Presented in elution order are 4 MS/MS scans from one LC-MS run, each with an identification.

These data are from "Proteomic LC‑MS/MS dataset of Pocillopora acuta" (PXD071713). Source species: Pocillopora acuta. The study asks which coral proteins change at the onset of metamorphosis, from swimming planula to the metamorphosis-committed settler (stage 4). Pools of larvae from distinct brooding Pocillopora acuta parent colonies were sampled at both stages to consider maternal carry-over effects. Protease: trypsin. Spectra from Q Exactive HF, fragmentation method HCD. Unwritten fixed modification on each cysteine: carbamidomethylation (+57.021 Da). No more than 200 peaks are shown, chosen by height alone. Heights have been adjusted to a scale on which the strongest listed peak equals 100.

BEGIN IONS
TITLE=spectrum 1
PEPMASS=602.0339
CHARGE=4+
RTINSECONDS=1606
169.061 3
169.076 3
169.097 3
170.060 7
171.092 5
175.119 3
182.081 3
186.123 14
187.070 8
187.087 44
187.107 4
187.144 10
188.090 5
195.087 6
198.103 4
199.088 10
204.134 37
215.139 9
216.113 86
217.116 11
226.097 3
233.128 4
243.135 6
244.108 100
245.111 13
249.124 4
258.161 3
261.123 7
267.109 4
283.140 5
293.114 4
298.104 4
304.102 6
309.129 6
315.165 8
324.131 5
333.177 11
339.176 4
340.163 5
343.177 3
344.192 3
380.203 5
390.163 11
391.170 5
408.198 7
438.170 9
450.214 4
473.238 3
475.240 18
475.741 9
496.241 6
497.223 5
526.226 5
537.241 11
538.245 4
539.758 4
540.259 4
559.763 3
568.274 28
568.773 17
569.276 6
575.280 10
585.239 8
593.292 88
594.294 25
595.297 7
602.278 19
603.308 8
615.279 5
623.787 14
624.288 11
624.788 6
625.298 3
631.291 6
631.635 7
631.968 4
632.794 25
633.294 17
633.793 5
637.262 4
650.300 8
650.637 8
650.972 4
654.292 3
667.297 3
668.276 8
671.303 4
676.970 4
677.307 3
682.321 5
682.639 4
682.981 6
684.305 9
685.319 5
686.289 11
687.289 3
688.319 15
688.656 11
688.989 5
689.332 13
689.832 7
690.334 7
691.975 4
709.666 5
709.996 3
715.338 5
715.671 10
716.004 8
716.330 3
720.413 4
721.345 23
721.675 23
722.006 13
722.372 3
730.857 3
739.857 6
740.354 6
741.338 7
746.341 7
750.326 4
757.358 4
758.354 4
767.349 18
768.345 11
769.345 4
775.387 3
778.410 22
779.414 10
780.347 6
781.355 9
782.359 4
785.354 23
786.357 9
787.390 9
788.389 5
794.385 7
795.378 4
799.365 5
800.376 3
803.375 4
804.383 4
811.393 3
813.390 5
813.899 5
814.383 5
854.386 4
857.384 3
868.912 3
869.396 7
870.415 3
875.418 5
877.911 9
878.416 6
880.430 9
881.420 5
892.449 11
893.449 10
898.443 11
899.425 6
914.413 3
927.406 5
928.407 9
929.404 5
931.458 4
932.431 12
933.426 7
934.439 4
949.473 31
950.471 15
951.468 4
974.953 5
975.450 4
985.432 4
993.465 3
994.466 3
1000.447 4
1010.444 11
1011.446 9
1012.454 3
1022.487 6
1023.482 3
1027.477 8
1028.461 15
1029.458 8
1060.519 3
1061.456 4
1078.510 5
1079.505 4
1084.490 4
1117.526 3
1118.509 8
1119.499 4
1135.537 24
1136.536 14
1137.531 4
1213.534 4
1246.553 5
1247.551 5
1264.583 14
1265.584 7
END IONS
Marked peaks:
204.134: y2
333.177: y3
496.241: y4
593.292: y5
778.410: y7
892.449: y8
949.473: y9
475.240: y9^2+
1078.510: y10
539.758: y10^2+
1135.537: y11
568.274: y11^2+
1264.583: y12
632.794: y12^2+
689.332: y13^2+
739.857: y14^2+
813.390: y15^2+
877.911: y16^2+
631.291: y17^3+
974.953: y18^2+
650.300: y18^3+
688.319: y19^3+
721.345: y20^3+
244.108: b2
343.177: b3
780.347: b7
927.406: b8
1028.461: b9
186.123: y2-H2O
187.107: y2-NH3
315.165: y3-H2O
575.280: y5-H2O
875.418: y8-NH3
931.458: y9-H2O
932.431: y9-NH3
1060.519: y10-H2O
1117.526: y11-H2O
1118.509: y11-NH3
559.763: y11-NH3^2+
1246.553: y12-H2O
1247.551: y12-NH3
623.787: y12-H2O^2+
730.857: y14-H2O^2+
804.383: y15-H2O^2+
868.912: y16-H2O^2+
869.396: y16-NH3^2+
226.097: b2-H2O
1010.444: b9-H2O
216.113: a2
169.061: int. EG-H2O
187.070: int. EG
187.144: int. TI-CO
195.087: int. GH
215.139: int. TI
233.128: int. PY-CO
243.135: int. IE
249.124: int. FT
261.123: int. PY
267.109: int. HE
293.114: int. YE
309.129: int. NGH
324.131: int. GHE
390.163: int. PYE
408.198: int. VNGH
438.170: int. NGHE
217.116: a2 M+1
245.111: b2 M+1
391.170: int. PYE M+1
475.741: y9^2+ M+1
540.259: y10^2+ M+1
568.773: y11^2+ M+1
569.276: y11^2+ M+2
594.294: y5 M+1
595.297: y5 M+2
624.288: y12-H2O^2+ M+1
624.788: y12-H2O^2+ M+2
633.294: y12^2+ M+1
633.793: y12^2+ M+2
650.637: y18^3+ M+1
650.972: y18^3+ M+2
688.656: y19^3+ M+1
688.989: y19^3+ M+2
689.832: y13^2+ M+1
690.334: y13^2+ M+2
721.675: y20^3+ M+1
722.006: y20^3+ M+2
740.354: y14^2+ M+1
779.414: y7 M+1
813.899: y15^2+ M+1
878.416: y16^2+ M+1
893.449: y8 M+1
933.426: y9-NH3 M+1
950.471: y9 M+1
951.468: y9 M+2
975.450: y18^2+ M+1
1011.446: b9-H2O M+1
1012.454: b9-H2O M+2
1029.458: b9 M+1
1079.505: y10 M+1
1136.536: y11 M+1
1137.531: y11 M+2
1265.584: y12 M+1
Proposed peptide: GWVNGHEFTIEGEGNGKPYEGK, almost certain

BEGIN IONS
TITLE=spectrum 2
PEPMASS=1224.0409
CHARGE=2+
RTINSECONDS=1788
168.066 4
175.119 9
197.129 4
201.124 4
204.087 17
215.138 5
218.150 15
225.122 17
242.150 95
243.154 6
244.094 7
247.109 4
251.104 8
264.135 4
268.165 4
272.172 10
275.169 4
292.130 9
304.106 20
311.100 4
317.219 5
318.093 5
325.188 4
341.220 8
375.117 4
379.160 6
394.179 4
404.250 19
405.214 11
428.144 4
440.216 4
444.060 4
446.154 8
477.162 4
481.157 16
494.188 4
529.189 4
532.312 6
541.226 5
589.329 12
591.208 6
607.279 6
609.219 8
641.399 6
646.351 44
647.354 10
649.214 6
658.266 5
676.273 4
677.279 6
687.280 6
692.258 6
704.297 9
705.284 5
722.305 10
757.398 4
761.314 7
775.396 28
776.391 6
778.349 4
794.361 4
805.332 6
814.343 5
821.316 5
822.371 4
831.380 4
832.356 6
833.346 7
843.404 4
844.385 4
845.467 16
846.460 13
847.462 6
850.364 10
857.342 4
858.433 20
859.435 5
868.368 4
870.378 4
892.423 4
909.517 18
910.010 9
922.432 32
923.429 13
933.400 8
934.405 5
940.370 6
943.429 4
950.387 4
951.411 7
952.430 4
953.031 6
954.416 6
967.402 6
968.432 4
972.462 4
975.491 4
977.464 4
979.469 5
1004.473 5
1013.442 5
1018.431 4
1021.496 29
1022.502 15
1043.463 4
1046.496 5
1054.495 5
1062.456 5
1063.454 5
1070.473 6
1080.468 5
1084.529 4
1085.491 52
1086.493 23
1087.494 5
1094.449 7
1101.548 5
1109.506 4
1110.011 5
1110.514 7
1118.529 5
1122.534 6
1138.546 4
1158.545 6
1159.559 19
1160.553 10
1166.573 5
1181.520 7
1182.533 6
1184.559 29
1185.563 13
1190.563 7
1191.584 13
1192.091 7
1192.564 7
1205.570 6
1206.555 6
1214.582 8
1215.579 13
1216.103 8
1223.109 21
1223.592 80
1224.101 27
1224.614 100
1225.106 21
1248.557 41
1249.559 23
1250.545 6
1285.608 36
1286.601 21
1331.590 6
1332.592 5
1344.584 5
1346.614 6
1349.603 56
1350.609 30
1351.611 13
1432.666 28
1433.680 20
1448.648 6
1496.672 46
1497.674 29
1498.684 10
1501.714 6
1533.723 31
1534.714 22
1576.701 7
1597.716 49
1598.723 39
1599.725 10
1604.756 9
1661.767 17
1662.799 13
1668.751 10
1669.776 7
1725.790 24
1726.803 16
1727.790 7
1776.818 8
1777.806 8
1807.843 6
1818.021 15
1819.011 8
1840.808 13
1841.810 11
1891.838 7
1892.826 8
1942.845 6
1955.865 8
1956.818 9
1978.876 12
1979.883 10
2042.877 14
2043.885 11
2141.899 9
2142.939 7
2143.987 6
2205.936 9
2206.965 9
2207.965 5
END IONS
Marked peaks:
218.150: y2
317.219: y3
404.250: y4
532.312: y5
589.329: y6
1349.603: y12
1496.672: y13
1597.716: y14
1668.751: y15
1725.790: y16
1840.808: y17
1955.865: y18
2042.877: y19
2205.936: y20
242.150: b2
405.214: b3
607.279: b5
722.305: b6
850.364: b8
951.411: b9
201.124: y2-NH3
1285.608: y12-CH4SO
1331.590: y12-H2O
1533.723: y14-CH4SO
1604.756: y15-CH4SO
1776.818: y17-CH4SO
1891.838: y18-CH4SO
1978.876: y19-CH4SO
1013.442: y19-NH3^2+
1094.449: y20-H2O^2+
225.122: b2-NH3
704.297: b6-H2O
705.284: b6-NH3
761.314: b7-H2O
832.356: b8-H2O
833.346: b8-NH3
933.400: b9-H2O
1080.468: b10-H2O
244.094: int. DGA
318.093: int. SDD
375.117: int. SDDG
379.160: int. QYS
481.157: int. YSDD
494.188: int. QYSD
243.154: b2 M+1
934.405: b9-H2O M+1
1286.601: y12-CH4SO M+1
1332.592: y12-H2O M+1
1350.609: y12 M+1
1351.611: y12 M+2
1497.674: y13 M+1
1498.684: y13 M+2
1534.714: y14-CH4SO M+1
1598.723: y14 M+1
1599.725: y14 M+2
1726.803: y16 M+1
1841.810: y17 M+1
1892.826: y18-CH4SO M+1
1979.883: y19-CH4SO M+1
2043.885: y19 M+1
Proposed peptide: LQYSDDGATFSYYM(+15.99)EAGQSVAK, almost certain

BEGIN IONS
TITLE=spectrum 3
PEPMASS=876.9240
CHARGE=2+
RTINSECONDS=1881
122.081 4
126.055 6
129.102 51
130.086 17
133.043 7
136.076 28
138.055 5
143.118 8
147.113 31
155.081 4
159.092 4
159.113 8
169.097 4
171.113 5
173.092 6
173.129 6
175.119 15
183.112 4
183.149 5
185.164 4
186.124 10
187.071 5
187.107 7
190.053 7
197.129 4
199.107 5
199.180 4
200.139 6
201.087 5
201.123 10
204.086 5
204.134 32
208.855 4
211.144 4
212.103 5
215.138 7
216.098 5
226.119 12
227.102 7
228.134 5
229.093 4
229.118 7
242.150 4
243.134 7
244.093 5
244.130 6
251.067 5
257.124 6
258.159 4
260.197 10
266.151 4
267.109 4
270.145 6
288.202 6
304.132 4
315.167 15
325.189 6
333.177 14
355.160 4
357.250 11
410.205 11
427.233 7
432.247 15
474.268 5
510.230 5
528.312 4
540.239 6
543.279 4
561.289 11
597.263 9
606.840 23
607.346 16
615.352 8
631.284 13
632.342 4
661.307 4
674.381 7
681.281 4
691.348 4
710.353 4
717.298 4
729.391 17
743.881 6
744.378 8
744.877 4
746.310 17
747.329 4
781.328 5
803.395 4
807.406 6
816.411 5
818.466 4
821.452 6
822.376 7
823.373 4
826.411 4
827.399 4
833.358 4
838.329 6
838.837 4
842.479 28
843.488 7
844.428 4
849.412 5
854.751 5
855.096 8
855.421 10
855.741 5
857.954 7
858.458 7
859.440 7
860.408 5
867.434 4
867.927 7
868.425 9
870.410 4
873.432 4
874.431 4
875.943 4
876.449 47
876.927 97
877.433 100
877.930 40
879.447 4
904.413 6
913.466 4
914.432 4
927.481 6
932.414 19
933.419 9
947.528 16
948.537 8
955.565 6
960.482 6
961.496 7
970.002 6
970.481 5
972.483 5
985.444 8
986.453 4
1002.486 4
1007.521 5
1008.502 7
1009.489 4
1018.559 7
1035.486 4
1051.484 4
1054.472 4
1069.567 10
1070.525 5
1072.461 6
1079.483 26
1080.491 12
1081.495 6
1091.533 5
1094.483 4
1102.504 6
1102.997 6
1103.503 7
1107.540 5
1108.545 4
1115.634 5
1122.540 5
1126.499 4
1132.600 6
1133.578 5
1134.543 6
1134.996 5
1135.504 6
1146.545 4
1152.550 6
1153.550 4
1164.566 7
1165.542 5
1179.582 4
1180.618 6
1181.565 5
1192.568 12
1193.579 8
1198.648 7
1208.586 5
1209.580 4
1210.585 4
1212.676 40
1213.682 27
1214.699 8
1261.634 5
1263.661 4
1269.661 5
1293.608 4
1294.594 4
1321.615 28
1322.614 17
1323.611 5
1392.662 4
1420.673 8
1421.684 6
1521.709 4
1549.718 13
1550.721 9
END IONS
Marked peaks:
147.113: y1
204.134: y2
333.177: y3
432.247: y4
561.289: y5
674.381: y6
821.452: y7
631.284: b5
746.310: b6
833.358: b7
932.414: b8
1079.483: b9
540.239: b9^2+
1192.568: b10
1321.615: b11
661.307: b11^2+
1420.673: b12
1549.718: b13
129.102: y1-H2O
130.086: y1-NH3
186.124: y2-H2O
187.107: y2-NH3
315.167: y3-H2O
543.279: y5-H2O
904.413: a8
1051.484: a9
1164.566: a10
1293.608: a11
867.927: prec-H2O^2+
876.927: prec^2+
868.425: prec-H2O^2+ M+1
877.433: prec^2+ M+1
877.930: prec^2+ M+2
933.419: b8 M+1
1080.491: b9 M+1
1081.495: b9 M+2
1193.579: b10 M+1
1322.614: b11 M+1
1323.611: b11 M+2
1421.684: b12 M+1
1550.721: b13 M+1
Proposed peptide: MREVDDSVFIEVEGK, almost certain

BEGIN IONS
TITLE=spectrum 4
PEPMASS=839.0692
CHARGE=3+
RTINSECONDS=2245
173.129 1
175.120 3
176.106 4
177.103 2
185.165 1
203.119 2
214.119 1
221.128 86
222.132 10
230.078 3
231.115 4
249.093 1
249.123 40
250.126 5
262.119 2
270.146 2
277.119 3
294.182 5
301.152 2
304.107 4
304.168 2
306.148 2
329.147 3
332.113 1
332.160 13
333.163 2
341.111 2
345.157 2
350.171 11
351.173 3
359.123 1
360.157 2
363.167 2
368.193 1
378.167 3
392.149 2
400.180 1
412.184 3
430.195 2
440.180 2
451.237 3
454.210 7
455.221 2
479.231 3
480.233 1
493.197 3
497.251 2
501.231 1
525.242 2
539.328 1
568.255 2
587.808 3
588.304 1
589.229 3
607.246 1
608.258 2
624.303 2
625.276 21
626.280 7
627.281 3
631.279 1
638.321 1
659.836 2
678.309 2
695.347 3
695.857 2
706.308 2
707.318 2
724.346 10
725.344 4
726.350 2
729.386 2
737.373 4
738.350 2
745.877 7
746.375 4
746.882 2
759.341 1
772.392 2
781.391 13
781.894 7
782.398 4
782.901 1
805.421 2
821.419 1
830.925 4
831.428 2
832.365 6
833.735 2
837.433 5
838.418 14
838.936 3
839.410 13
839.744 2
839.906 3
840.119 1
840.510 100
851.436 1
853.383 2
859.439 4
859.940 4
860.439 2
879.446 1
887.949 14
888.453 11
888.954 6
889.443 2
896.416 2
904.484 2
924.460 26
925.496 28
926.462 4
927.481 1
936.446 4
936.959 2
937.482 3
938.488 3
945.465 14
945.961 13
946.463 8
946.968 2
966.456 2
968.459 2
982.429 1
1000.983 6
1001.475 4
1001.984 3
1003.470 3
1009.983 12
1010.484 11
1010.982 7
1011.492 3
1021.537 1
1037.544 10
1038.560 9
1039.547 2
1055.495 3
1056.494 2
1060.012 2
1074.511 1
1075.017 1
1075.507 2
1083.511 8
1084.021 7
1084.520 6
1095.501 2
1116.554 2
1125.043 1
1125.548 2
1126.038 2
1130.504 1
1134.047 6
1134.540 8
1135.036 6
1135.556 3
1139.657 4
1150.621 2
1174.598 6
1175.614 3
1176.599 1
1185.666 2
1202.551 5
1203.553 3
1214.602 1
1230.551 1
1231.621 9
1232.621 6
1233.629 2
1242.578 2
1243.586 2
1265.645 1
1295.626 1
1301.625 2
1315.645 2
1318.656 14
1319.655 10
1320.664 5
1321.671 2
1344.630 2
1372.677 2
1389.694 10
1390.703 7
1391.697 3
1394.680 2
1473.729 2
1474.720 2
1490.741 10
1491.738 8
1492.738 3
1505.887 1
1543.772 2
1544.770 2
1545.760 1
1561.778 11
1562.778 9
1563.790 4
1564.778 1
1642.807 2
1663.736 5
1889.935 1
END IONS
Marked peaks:
294.182: y2
454.210: y3
568.255: y4
625.276: y5
724.346: y6
837.433: y7
924.460: y8
1037.544: y9
1174.598: y10
587.808: y10^2+
1231.621: y11
1318.656: y12
659.836: y12^2+
1389.694: y13
695.347: y13^2+
1490.741: y14
745.877: y14^2+
1561.778: y15
781.391: y15^2+
830.925: y16^2+
859.439: y17^2+
887.949: y18^2+
1889.935: y19
945.465: y19^2+
1009.983: y20^2+
1083.511: y21^2+
1134.047: y22^2+
249.123: b2
350.171: b3
608.258: y5-NH3
707.318: y6-NH3
1214.602: y11-NH3
1301.625: y12-NH3
1372.677: y13-NH3
1473.729: y14-NH3
1543.772: y15-H2O
772.392: y15-H2O^2+
879.446: y18-NH3^2+
936.446: y19-H2O^2+
1000.983: y20-H2O^2+
1074.511: y21-H2O^2+
1125.043: y22-H2O^2+
231.115: b2-H2O
332.160: b3-H2O
479.231: b4-H2O
221.128: a2
214.119: int. GGV
230.078: int. DGG
277.119: int. FE
329.147: int. DGGV
359.123: int. EDGG
360.157: int. TFE-H2O
378.167: int. TFE
222.132: a2 M+1
250.126: b2 M+1
333.163: b3-H2O M+1
351.173: b3 M+1
480.233: b4-H2O M+1
588.304: y10^2+ M+1
626.280: y5 M+1
627.281: y5 M+2
725.344: y6 M+1
726.350: y6 M+2
746.375: y14^2+ M+1
746.882: y14^2+ M+2
781.894: y15^2+ M+1
782.398: y15^2+ M+2
782.901: y15^2+ M+3
831.428: y16^2+ M+1
859.940: y17^2+ M+1
860.439: y17^2+ M+2
888.453: y18^2+ M+1
888.954: y18^2+ M+2
945.961: y19^2+ M+1
946.463: y19^2+ M+2
946.968: y19^2+ M+3
1010.484: y20^2+ M+1
1010.982: y20^2+ M+2
1011.492: y20^2+ M+3
1075.017: y21-H2O^2+ M+1
1084.021: y21^2+ M+1
1084.520: y21^2+ M+2
1125.548: y22-H2O^2+ M+1
1134.540: y22^2+ M+1
1135.036: y22^2+ M+2
1232.621: y11 M+1
1233.629: y11 M+2
1319.655: y12 M+1
1320.664: y12 M+2
1321.671: y12 M+3
1390.703: y13 M+1
1391.697: y13 M+2
1474.720: y14-NH3 M+1
1491.738: y14 M+1
1492.738: y14 M+2
1544.770: y15-H2O M+1
1545.760: y15-H2O M+2
1562.778: y15 M+1
1563.790: y15 M+2
Proposed peptide: TFTFEDGGVATASGHISLVGNCFK, almost certain